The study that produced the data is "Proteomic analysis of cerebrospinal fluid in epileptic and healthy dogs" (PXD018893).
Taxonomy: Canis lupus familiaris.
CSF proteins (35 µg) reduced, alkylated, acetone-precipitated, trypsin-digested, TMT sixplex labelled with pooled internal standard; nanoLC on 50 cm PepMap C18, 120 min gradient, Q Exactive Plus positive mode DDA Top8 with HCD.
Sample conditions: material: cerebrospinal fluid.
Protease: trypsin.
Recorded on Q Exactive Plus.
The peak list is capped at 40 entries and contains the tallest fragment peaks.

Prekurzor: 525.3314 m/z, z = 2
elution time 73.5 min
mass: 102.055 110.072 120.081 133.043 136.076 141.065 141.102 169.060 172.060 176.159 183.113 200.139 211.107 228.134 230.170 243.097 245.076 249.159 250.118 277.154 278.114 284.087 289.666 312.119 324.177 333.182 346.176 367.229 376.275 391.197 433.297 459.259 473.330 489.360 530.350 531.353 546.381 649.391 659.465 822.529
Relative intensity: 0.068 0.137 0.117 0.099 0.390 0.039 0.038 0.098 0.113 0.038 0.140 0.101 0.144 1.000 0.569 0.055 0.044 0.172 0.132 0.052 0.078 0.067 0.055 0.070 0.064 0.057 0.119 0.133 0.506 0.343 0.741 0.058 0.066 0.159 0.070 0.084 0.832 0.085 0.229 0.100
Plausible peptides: {"INYIIGK(+229.16)": 0.98}
Modified residues: a TMT 6/10/11-plex tag on K7
Chemical formula: C47[13C]4H85N10[15N]O12
Precursor error: -0.1 ppm
Cleavages seen: 5 of 6
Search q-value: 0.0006
Precursor neutral mass: 1048.648 Da
Labelled peaks:
- immonium Y, 136.076
- a2+, 200.139
- b2-NH3+, 211.107
- b2+, 228.134
- tag ion, 230.170
- int YI-CO, 249.159
- int NY-CO, 250.118
- int YI, 277.154
- int NY, 278.114
- y1+, 376.275
- b3+, 391.197
- y2+, 433.297
- y3+, 546.381
- y4+, 659.465
- y5+, 822.529